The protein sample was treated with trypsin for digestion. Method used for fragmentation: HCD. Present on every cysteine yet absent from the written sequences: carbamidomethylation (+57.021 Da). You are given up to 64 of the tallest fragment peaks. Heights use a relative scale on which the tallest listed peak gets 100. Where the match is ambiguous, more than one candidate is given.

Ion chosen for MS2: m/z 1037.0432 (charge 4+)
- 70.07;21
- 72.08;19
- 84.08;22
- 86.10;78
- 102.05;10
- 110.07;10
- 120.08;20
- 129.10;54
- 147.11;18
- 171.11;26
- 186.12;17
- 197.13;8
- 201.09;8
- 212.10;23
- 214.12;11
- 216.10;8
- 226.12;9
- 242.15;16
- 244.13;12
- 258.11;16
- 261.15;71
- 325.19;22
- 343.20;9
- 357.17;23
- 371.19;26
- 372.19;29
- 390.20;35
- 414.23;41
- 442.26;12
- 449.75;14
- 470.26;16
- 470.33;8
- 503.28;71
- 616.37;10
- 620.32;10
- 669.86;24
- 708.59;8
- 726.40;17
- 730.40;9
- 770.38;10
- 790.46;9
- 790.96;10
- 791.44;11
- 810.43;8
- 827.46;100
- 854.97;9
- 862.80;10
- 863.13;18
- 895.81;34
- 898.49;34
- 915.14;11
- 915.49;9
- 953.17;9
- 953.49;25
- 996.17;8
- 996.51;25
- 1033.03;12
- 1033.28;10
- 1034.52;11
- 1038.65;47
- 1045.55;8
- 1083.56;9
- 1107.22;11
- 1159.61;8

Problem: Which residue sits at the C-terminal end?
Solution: K, that is, lysine.

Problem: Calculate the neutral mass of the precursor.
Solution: The value is 4144.144 Da, the product of (m/z − 1.00728) and 4.

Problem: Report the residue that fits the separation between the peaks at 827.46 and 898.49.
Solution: Delta = 71.03; match: alanine (A) (residue mass 71.04).

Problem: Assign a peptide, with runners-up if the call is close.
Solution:
  IGAEVYHNLKNVIKEKYGKDATNVGDEGGFAPNILENK | 99%

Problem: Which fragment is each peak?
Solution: y1+ = 147.11, y2+ = 261.15, y3+ = 390.20, y4+ = 503.28, y5+ = 616.37, y6+ = 730.40, y7+ = 827.46, y7++ = 414.23, y8+ = 898.49, y8++ = 449.75, y9+ = 1045.55, y11+ = 1159.61, b2+ = 171.11, b3+ = 242.15, b4+ = 371.19, b5+ = 470.26, b7+ = 770.38, b11++ = 620.32, b12++ = 669.86, b13++ = 726.40, b14++ = 790.46, b15++ = 854.97, b23+++ = 862.80, b24+++ = 895.81, b26+++ = 953.17, b27+++ = 996.17, y1-H2O+ = 129.10, y2-NH3+ = 244.13, y3-H2O+ = 372.19, y7-NH3+ = 810.43, a4+ = 343.20, a5+ = 442.26, int GK = 186.12, int AE = 201.09, int PN = 212.10, int NV = 214.12, int TN = 216.10, int GAE = 258.11, int PNI = 325.19, int LEN = 357.17, Imm-P = 70.07, Imm-V = 72.08, Imm-K-NH3 = 84.08, Imm-L/I = 86.10, Imm-E = 102.05, Imm-H = 110.07, Imm-F = 120.08, b14++ iso1 = 790.96, b23+++ iso1 = 863.13, b26+++ iso1 = 953.49, b27+++ iso1 = 996.51

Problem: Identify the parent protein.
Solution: Alpha-enolase (ENO1, P06733), residues 184 to 221.

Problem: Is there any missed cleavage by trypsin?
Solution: The number of missed sites is 4: after K10, K14, K16 and K19.

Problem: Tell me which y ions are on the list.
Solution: y1, y2, y3, y4, y5, y6, y7, y8, y9 and y11.